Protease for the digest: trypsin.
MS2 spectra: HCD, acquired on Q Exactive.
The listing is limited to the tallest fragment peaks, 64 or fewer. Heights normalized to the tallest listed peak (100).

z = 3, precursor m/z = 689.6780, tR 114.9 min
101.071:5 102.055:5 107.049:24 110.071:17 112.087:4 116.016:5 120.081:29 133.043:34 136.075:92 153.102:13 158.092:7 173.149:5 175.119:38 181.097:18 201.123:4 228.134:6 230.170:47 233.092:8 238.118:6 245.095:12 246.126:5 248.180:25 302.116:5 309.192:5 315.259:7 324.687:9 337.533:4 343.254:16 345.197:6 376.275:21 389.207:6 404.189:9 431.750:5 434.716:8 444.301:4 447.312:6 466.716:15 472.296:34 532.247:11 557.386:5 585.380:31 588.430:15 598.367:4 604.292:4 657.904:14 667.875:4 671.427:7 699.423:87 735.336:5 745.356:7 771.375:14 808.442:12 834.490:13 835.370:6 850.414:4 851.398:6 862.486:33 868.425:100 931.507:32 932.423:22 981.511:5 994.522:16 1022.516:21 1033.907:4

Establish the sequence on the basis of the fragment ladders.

The neutral mass is 2066.012 Da for the 3+ precursor at m/z 689.6780.

The y-ion series, read from the C-terminus, with a start of 19.018 (water plus a proton):
y1 175.119: +156.101 = R
y 404.189: +229.070 = perhaps D + N (order unknown)
y 532.247: +128.058 = Q
y 835.370: +303.123 = perhaps M(+15.99) + R (order unknown)
y 932.423: +97.053 = P
Subtracting the last y ion from MH+: 1134.60 = an open gap

The b-ion series, read from the N-terminus, with a start of 1.007 (one proton):
b1 343.254: +342.247 = L/I with the terminal +229.16
b2 472.296: +129.042 = E
b3 585.380: +113.084 = L/I
b4 699.423: +114.043 = N
b5 862.486: +163.063 = Y
b6 1022.516: +160.030 = C(+57.02)

Given the precursor mass, the b ion at 1022.516 and the y ion at 932.423 break bonds that are 113.09 apart: L/I

These steps get as far as (tmt)-LELNYC(cam)LP[303.123 Da]Q[229.070 Da]R, leaving the gaps open. L = Leu or Ile.

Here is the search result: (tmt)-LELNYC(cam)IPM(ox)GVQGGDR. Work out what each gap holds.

M(ox)GV accounts for the 303.123 gap (calc. 303.125).
GGD accounts for the 229.070 gap (calc. 229.070).
Calculated mass 2066.013 Da; observed 2066.012 Da.

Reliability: 0.99
Fragment annotation:
| m/z | ion |
|---|---|
| 101.07 | Q immonium |
| 102.06 | E immonium |
| 112.09 | R-17 immonium |
| 133.04 | C(cam) immonium |
| 136.08 | Y immonium |
| 158.09 | y1-17 |
| 175.12 | y1 |
| 228.13 | int(LN) |
| 230.17 | intact tag |
| 245.10 | int(PM(ox)) |
| 302.12 | int(PM(ox)G) |
| 315.26 | a1 |
| 343.25 | b1 |
| 404.19 | y4 |
| 434.72 | y9-64^2 |
| 444.30 | a2 |
| 466.72 | y9^2 |
| 472.30 | b2 |
| 532.25 | y5 |
| 557.39 | a3 |
| 585.38 | b3 |
| 671.43 | a4 |
| 699.42 | b4 |
| 771.38 | y8-64 |
| 834.49 | a5 |
| 835.37 | y8 |
| 862.49 | b5 |
| 868.43 | y9-64 |
| 932.42 | y9 |
| 981.51 | y10-64 |
| 994.52 | a6 |
| 1022.52 | b6 |